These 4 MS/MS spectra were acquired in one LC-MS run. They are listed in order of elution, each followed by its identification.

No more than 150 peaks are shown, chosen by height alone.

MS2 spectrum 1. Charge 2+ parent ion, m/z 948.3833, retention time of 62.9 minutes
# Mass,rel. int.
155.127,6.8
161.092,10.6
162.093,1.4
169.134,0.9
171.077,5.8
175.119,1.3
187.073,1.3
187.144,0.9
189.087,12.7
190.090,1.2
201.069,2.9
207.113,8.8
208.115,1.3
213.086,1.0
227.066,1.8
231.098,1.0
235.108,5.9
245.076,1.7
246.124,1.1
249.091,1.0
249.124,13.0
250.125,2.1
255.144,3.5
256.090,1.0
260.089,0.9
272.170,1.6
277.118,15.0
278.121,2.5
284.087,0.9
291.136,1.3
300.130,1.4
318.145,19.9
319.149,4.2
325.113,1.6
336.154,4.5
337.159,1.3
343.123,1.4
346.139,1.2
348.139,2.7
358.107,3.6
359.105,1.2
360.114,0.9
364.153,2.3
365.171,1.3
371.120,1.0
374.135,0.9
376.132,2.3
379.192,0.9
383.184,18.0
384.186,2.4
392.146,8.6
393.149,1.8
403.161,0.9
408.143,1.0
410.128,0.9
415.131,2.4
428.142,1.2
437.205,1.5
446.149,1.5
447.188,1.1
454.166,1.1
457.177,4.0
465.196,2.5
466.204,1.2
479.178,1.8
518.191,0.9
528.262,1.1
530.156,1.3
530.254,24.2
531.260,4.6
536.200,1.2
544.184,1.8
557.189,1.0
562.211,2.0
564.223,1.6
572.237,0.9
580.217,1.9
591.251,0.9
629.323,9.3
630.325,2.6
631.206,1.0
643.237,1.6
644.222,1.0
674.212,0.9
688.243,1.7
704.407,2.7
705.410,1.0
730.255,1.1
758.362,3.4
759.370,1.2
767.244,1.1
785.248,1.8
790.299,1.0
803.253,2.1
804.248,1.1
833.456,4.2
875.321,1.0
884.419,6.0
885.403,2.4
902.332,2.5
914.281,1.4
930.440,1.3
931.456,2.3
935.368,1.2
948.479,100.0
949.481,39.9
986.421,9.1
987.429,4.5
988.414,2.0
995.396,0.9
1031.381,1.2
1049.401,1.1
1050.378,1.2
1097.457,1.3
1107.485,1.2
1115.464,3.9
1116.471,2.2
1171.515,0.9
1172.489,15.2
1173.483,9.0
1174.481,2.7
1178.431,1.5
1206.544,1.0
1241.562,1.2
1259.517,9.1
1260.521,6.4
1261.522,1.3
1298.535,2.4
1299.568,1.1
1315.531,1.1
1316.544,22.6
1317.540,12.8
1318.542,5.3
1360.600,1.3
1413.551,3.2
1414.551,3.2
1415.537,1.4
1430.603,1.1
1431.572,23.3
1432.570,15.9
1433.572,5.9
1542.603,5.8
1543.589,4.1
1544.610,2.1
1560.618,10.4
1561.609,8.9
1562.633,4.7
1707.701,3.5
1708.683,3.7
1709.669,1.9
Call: TSFEDGSGEC[+125.0477]EVFC[+125.0477]K[+8.0142] - 90%
What each peak is:
155.127 y1
161.092 a2
171.077 b2-H2O
187.073 GE internal
189.087 b2
190.090 b2 M+1
207.113 SF-CO internal
208.115 SF-CO internal M+1
227.066 ED-H2O internal
235.108 SF internal
245.076 ED internal
249.124 FE-CO internal
250.125 FE-CO internal M+1
260.089 DGS internal
277.118 FE internal
278.121 FE internal M+1
318.145 b3-H2O
319.149 b3-H2O M+1
336.154 b3
337.159 b3 M+1
346.139 SFE-H2O internal
348.139 FC[+125.0477]-CO internal
358.107 EC[+125.0477] internal
364.153 SFE internal
365.171 y2-H2O
374.135 FED-H2O internal
376.132 FC[+125.0477] internal
383.184 y2
384.186 y2 M+1
392.146 FED internal
393.149 FED internal M+1
415.131 GEC[+125.0477] internal
437.205 a4
447.188 b4-H2O
457.177 C[+125.0477]EV internal
465.196 b4
479.178 SFED internal
530.254 y3
531.260 y3 M+1
562.211 b5-H2O
580.217 b5
629.323 y4
630.325 y4 M+1
758.362 y5
759.370 y5 M+1
986.421 y6
987.429 y6 M+1
1097.457 y7-H2O
1115.464 y7
1116.471 y7 M+1
1172.489 y8
1173.483 y8 M+1
1174.481 y8 M+2
1259.517 y9
1260.521 y9 M+1
1261.522 y9 M+2
1298.535 y10-H2O
1316.544 y10
1317.540 y10 M+1
1318.542 y10 M+2
1413.551 y11-H2O
1414.551 y11-NH3
1431.572 y11
1432.570 y11 M+1
1433.572 y11 M+2
1542.603 y12-H2O
1560.618 y12
1561.609 y12 M+1
1707.701 y13

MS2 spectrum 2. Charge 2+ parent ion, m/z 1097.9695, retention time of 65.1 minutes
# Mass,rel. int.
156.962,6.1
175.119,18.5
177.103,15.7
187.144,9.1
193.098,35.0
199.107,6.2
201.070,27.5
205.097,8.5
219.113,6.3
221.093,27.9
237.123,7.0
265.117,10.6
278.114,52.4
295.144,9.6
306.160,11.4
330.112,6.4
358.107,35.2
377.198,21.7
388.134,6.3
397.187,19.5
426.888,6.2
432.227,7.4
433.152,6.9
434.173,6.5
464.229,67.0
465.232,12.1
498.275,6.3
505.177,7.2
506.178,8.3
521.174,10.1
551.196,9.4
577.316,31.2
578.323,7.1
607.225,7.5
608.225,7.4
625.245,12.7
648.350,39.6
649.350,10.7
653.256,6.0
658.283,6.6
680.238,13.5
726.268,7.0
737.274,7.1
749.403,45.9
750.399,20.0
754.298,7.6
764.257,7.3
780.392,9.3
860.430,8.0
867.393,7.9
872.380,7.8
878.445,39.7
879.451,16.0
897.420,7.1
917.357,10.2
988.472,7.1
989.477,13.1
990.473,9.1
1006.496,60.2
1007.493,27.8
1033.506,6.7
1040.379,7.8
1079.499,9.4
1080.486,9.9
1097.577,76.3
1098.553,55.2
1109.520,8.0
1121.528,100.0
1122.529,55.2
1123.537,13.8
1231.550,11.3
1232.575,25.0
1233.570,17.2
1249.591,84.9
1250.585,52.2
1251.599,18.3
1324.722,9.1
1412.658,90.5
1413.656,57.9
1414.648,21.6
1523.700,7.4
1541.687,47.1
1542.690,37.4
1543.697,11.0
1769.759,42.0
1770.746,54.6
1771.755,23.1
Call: GYGFC[+125.0477]EYQDQETALSAMR with an M+1 precursor - 90%
What each peak is:
175.119 y1
177.103 GF-CO internal
193.098 a2
205.097 GF internal
221.093 b2
278.114 b3
306.160 y2
330.112 C[+125.0477]E-CO internal
358.107 C[+125.0477]E internal
377.198 y3
433.152 GFC[+125.0477] internal
464.229 y4
465.232 y4 M+1
505.177 FC[+125.0477]E internal
506.178 FC[+125.0477]E internal M+1
521.174 C[+125.0477]EY internal
577.316 y5
578.323 y5 M+1
648.350 y6
649.350 y6 M+1
749.403 y7
860.430 y8-H2O
878.445 y8
879.451 y8 M+1
989.477 y9-NH3
990.473 y9-NH3 M+1
1006.496 y9
1007.493 y9 M+1
1121.528 y10
1122.529 y10 M+1
1123.537 y10 M+2
1232.575 y11-NH3
1233.570 y11-NH3 M+1
1249.591 y11
1250.585 y11 M+1
1251.599 y11 M+2
1412.658 y12
1413.656 y12 M+1
1414.648 y12 M+2
1523.700 y13-H2O
1541.687 y13
1542.690 y13 M+1
1543.697 y13 M+2
1769.759 y14

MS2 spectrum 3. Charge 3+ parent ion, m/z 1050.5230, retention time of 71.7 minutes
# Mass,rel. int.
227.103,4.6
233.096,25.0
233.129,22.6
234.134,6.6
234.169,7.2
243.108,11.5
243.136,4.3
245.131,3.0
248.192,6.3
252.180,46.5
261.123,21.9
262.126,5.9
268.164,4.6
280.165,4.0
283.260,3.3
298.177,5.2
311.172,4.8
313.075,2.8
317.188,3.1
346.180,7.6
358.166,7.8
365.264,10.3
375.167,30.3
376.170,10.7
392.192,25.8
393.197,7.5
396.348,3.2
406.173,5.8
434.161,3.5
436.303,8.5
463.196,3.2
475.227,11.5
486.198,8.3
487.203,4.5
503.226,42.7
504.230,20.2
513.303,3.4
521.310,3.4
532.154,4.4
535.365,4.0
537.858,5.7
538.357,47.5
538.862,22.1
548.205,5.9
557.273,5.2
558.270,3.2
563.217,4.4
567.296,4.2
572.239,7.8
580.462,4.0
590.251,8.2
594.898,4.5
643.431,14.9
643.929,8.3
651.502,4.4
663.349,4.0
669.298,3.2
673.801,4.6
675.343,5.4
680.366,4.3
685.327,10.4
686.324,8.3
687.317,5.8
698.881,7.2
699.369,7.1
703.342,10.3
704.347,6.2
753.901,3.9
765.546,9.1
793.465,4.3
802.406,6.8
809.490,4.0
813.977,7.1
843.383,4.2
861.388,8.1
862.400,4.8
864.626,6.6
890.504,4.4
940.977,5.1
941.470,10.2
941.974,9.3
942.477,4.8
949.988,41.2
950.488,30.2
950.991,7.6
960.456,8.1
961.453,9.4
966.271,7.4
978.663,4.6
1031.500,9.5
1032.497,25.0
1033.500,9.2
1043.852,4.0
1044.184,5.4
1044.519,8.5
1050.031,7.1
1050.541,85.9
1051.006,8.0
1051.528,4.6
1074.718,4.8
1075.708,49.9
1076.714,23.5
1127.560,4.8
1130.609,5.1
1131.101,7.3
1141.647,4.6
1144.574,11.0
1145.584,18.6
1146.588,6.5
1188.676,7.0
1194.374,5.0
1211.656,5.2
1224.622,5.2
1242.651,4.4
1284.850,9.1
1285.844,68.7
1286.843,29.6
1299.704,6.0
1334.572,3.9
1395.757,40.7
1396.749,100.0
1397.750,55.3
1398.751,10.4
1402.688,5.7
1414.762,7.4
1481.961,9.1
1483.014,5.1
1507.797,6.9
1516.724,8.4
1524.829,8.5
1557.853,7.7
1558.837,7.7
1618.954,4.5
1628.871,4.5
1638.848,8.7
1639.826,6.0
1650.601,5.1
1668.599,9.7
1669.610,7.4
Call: TMLEDLGM[Oxidation]DDEGDDDPVPLPNVNAAILK[Label:2H(4)]K[Label:2H(4)] - 99%
What each peak is:
233.096 b2
283.260 y2
311.172 PNV internal
346.180 b3
396.348 y3
475.227 b4
521.310 PLPNV internal
538.357 y10++
538.862 y10++ M+1
572.239 b5-H2O
580.462 y5
590.251 b5
594.898 y11++
643.431 y12++
643.929 y12++ M+1
651.502 y6
675.343 a6
685.327 b6-H2O
686.324 b6-H2O M+1
703.342 b6
704.347 b6 M+1
765.546 y7
864.626 y8
978.663 y9
1075.708 y10
1076.714 y10 M+1
1285.844 y12
1286.843 y12 M+1
1402.688 y26++
1481.961 y14
1650.601 b15-H2O
1668.599 b15
1669.610 b15 M+1

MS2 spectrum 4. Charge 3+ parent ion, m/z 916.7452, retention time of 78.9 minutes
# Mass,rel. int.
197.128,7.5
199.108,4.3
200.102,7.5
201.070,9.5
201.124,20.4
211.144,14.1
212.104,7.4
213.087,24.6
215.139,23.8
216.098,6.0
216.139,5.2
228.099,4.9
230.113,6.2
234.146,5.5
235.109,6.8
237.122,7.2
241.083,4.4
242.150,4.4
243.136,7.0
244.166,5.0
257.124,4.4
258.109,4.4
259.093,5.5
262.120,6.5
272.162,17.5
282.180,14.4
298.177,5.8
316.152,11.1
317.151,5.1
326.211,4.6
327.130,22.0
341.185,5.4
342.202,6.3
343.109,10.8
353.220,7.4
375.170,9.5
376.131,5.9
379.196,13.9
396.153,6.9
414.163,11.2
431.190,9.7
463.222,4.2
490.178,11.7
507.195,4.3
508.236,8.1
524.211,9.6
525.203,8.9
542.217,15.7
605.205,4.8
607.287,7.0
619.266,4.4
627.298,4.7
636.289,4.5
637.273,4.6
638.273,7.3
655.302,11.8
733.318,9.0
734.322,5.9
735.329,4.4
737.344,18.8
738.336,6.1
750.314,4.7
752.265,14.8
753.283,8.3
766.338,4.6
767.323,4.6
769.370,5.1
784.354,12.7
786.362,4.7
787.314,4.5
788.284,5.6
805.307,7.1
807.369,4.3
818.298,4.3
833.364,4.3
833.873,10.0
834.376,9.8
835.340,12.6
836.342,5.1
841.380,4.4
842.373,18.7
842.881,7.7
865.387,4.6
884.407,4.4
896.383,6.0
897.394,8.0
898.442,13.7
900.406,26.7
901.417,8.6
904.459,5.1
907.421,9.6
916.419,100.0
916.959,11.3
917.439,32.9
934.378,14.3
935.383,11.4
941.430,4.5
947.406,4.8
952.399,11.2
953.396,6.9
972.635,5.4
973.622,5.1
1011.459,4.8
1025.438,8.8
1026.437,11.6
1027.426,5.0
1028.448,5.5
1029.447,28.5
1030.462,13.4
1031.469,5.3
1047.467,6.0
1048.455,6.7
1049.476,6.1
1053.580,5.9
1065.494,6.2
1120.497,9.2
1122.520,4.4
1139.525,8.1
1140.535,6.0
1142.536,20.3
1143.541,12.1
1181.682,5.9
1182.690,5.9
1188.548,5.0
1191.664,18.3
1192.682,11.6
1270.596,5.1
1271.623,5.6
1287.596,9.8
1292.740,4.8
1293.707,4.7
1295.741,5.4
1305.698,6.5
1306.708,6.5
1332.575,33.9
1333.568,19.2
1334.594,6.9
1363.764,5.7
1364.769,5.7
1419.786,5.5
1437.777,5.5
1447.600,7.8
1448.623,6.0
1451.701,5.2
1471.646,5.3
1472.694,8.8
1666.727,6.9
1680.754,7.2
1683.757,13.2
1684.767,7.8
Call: TVDFC[+125.0477]NFIPDNSQLEYTQEC[+125.0477]K[+4.0251] - 90%
What each peak is:
201.124 b2
316.152 b3
327.130 PDN internal
379.196 y2
414.163 PDNS internal
463.222 b4
490.178 FC[+125.0477]N internal
508.236 y3
542.217 PDNSQ internal
605.205 DFC[+125.0477]N internal
619.266 y4-NH3
627.298 y9-NH3++
636.289 y4
655.302 PDNSQL internal
737.344 y5
787.314 b6-H2O
788.284 b6-NH3
805.307 b6
833.364 y13-H2O++
833.873 y13-NH3++
834.376 y13-NH3++ M+1
842.373 y13++
842.881 y13++ M+1
900.406 y6
901.417 y6 M+1
934.378 b7-H2O
935.383 b7-H2O M+1
952.399 b7
953.396 b7 M+1
1011.459 y7-H2O
1029.447 y7
1047.467 b8-H2O
1048.455 b8-NH3
1065.494 b8
1142.536 y8
1143.541 y8 M+1
1270.596 y9
1471.646 y11
1666.727 y13-NH3
1683.757 y13
1684.767 y13 M+1

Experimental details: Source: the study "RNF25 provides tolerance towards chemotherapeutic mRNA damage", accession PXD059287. The sample was taken from Homo sapiens. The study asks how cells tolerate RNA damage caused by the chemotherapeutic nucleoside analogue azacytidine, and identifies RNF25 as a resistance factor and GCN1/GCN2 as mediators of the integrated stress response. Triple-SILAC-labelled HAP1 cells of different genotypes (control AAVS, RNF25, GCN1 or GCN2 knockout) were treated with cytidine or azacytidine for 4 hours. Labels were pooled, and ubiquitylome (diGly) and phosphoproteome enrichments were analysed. Recorded for this sample: strain: HAP1; material: cells; dose: 5 µM; time: 4 hours; extract: diGly (ubiquitin remnant) peptide enrichment. Proteolysis: trypsin. Measured on Q Exactive Plus (HCD).